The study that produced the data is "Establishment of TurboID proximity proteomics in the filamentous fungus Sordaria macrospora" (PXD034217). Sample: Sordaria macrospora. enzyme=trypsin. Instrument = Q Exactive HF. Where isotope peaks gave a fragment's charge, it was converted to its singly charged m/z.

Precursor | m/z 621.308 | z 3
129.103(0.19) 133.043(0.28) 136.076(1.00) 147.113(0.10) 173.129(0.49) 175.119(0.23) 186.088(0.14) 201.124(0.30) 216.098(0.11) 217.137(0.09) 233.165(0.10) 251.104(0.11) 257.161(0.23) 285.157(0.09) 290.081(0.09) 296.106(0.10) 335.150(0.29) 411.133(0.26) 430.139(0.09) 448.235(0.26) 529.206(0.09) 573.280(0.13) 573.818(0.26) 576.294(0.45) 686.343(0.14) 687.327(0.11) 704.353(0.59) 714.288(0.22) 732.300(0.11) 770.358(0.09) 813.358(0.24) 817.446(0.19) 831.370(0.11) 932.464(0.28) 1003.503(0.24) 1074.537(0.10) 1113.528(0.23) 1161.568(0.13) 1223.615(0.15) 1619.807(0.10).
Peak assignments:
175.119  y1
335.150  y2
448.235  y3
576.294  y4
704.353  y5
932.464  y7
1003.503  y8
1074.537  y9
1161.568  y10
201.124  b2
687.327  y5-NH3
173.129  a2
216.098  internal-SQ
133.043  imm(C(cam))
ID: SLEGVSQSAADIQQIC[+57.0215]R (confidence 0.99)
Modified residues: carbamidomethylation on C16
Monoisotopic mass: 1860.9000 Da
Source protein: Large ribosomal subunit protein uL6 alpha-beta domain-containing protein (SMACR_04274, A0A8S9A2S4)
Protein positions: 152-168
Organism: Sordaria macrospora
Peptide ends: one end was not made by the enzyme